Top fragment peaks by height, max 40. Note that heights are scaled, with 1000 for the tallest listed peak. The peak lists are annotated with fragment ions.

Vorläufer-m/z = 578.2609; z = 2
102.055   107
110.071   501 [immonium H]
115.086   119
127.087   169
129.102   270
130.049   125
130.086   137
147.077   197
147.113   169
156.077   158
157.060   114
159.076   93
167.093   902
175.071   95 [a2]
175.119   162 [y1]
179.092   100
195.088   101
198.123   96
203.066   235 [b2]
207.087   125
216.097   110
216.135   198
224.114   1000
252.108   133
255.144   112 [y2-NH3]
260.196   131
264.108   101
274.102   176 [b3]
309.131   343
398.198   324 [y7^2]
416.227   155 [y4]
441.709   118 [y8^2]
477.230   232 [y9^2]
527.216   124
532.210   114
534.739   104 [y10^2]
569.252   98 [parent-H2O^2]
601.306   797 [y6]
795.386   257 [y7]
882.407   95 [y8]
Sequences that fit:
- SDASH[+57.0215]GQSGPR (moderate)

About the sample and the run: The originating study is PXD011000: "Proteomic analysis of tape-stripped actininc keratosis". Source species: Homo sapiens. The sample: material: skin stratum corneum (tape strip); clinical group: actinic keratosis lesion. Proteins were proteolysed with trypsin. Acquisition details: instrument Q Exactive, fragmentation HCD.